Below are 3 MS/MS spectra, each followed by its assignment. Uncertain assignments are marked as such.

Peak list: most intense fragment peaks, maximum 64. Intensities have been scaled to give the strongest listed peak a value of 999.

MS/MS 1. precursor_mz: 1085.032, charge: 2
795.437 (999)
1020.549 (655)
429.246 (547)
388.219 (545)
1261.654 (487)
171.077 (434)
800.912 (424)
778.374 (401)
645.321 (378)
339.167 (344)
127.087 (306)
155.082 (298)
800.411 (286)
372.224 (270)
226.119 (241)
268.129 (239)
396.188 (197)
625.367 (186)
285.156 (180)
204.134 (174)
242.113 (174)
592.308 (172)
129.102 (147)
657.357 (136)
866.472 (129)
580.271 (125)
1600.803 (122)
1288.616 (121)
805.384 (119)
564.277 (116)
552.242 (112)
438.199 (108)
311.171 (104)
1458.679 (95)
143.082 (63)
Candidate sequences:
1. GETGPSGPPGAP(+15.99)GAPGAP(+15.99)GPVGPAGK, 40%
Peak annotations: y1-H2O (129.102) | y2 (204.134) | int(PGA) (226.119) | int(GPS) (242.113) | int(P(+15.99)GP) (268.129) | int(GPVG) (311.171) | int(PSGP) (339.167) | y4 (372.224) | int(PGAP(+15.99)G) (396.188) | y5 (429.246) | y7 (625.367) | y9 (795.437) | y10 (866.472) | y12 (1020.549) | y15 (1261.654)

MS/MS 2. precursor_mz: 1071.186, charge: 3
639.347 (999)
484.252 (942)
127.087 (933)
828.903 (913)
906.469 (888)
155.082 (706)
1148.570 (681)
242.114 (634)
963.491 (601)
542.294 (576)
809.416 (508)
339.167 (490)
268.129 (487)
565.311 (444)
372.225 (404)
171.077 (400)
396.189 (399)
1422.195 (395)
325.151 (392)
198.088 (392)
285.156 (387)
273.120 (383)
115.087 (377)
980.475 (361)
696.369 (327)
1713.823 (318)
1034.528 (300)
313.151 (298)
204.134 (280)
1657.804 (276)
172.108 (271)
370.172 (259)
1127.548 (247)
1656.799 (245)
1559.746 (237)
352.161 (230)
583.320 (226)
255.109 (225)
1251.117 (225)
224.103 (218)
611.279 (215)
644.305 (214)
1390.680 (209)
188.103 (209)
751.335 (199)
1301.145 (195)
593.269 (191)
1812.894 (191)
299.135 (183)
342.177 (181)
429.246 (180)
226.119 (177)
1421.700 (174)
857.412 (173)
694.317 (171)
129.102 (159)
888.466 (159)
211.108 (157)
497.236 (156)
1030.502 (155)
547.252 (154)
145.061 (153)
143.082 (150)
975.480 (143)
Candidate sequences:
1. GSAGPP(+15.99)GATGFPGAAGRVGPP(+15.99)GPSGNAGAP(+15.99)GPP(+15.99)GPAGK, 20%
2. GSAGPP(+15.99)GATGFP(+15.99)GAAGRVGPPGPSGNAGAP(+15.99)GPP(+15.99)GPAGK, 20%
Too few site-determining ions to place the modification firmly.
Peak annotations for the first candidate: y1-H2O (129.102) | b2 (145.061) | a3 (188.103) | b3-H2O (198.088) | y2 (204.134) | int(AGP) (226.119) | int(P(+15.99)GA) (242.114) | b4-H2O (255.109) | int(GPP(+15.99)) (268.129) | b4 (273.120) | int(GPSG) (299.135) | int(SAGP) (313.151) | int(GPP(+15.99)G) (325.151) | int(AGPP(+15.99)) (339.167) | a5 (342.177) | b5-H2O (352.161) | b5 (370.172) | y4 (372.225) | int(P(+15.99)GPAG) (396.189) | y5 (429.246) | int(PP(+15.99)GATG) (497.236) | y6 (542.294) | int(P(+15.99)GATGF) (547.252) | b8-H2O (593.269) | b8 (611.279) | y7 (639.347) | b9-H2O (694.317) | y8 (696.369) | b10-H2O (751.335) | y9 (809.416) | y27^2 (1148.570) | y30^2 (1301.145) | y33^2 (1421.700) | y33^2 isotope (1422.195)

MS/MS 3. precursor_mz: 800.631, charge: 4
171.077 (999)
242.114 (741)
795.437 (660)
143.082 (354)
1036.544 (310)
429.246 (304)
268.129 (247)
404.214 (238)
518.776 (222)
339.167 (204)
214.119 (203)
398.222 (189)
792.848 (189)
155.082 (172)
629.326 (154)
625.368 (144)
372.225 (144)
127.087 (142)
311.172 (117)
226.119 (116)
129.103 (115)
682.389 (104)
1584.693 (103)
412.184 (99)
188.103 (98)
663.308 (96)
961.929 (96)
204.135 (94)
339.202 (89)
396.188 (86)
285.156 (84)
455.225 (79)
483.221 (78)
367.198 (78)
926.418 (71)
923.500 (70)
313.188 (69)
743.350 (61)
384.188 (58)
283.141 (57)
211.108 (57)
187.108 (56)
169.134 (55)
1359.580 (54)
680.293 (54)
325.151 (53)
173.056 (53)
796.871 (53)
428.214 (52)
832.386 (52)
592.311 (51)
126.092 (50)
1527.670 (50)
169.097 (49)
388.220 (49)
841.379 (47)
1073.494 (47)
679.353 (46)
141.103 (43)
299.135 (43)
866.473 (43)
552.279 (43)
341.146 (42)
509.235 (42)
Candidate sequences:
1. DGSP(+15.99)GPKGDRGETGP(+15.99)SGPP(+15.99)GAP(+15.99)GAP(+15.99)GAP(+15.99)GPVGPAGK, 20%
2. DGSP(+15.99)GP(+15.99)KGDRGETGPSGPP(+15.99)GAP(+15.99)GAP(+15.99)GAP(+15.99)GPVGPAGK, 20%
Too few site-determining ions to place the modification firmly.
Peak annotations for the first candidate: y1-H2O (129.103) | b2 (173.056) | y2-NH3 (187.108) | y2 (204.135) | int(GPA) (226.119) | int(SGP) (242.114) | int(P(+15.99)GP) (268.129) | int(GPAG) (283.141) | int(GAP(+15.99)G) (299.135) | int(GPVG) (311.172) | y7^2 (313.188) | int(GPP(+15.99)G) (325.151) | int(PP(+15.99)GA) (339.167) | int(P(+15.99)GPV) (367.198) | y4 (372.225) | y9^2 (398.222) | int(P(+15.99)GAP(+15.99)G) (412.184) | y5 (429.246) | b10-H2O^2 (483.221) | int(PP(+15.99)GAP(+15.99)G) (509.235) | y12^2 (518.776) | y7 (625.368) | y8 (682.389) | b17^2 (792.848) | y9 (795.437) | b18^2 (841.379) | y10 (866.473) | y11 (923.500) | b20^2 (926.418) | b21^2 (961.929) | y12 (1036.544) | b16 (1527.670) | b17 (1584.693)

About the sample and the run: The digest was prepared with trypsin. Run on Q Exactive.